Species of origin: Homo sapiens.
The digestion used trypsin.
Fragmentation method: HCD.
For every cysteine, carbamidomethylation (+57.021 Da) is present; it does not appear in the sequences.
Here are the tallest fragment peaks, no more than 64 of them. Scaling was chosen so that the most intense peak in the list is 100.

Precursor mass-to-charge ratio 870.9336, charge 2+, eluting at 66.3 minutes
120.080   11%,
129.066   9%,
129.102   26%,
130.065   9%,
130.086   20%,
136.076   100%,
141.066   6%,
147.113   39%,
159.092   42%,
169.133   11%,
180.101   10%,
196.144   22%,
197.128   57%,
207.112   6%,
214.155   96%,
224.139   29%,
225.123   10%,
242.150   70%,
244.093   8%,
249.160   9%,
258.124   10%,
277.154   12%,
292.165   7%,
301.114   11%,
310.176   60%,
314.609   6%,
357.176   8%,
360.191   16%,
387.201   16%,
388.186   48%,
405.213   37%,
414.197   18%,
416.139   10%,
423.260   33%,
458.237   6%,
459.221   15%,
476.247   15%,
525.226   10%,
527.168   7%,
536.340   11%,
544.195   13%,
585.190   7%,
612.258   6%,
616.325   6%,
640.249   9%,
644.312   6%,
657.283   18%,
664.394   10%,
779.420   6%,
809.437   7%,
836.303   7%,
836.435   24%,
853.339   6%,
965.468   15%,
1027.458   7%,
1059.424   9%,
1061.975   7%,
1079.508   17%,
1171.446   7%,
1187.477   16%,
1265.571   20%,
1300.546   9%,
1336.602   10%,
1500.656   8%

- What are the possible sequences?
  QLYAWNEGN[Deamidated]QIIYK (high) or QLYAWNEGNQ[Deamidated]IIYK (very low)
The peaks do not settle the modification site.

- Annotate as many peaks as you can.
  136.076 (Y immonium) | 214.155 (a2) | 242.150 (b2) | 310.176 (y2) | 388.186 (b3-NH3) | 159.092 (W immonium) | 147.113 (y1) | 405.213 (b3) | 423.260 (y3) | 224.139 (b2-H2O) | 129.102 (y1-H2O) | 836.435 (y7) | 130.086 (y1-NH3) | 414.197 (GN[Deamidated]QI internal) | 387.201 (b3-H2O) | 459.221 (b4-NH3) | 476.247 (b4) | 277.154 (LY internal) | 301.114 (NEG internal) | 536.340 (y4) | 225.123 (b2-NH3) | 664.394 (y5) | 258.124 (AW internal) | 416.139 (NEGN[Deamidated] internal) | 249.160 (LY-CO internal) | 244.093 (NE internal) | 357.176 (N[Deamidated]QI internal) | 292.165 (y2-H2O) | 779.420 (y6) | 458.237 (b4-H2O) | 644.312 (b5-H2O)

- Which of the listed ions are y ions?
  y1, y2, y3, y4, y5, y6 and y7.

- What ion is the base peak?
  The m/z 136.076 peak is Y immonium, meaning the immonium ion of tyrosine.

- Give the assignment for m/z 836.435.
  m/z 836.435 is y7: the last 7 residues (GNQIIYK), charge 1+.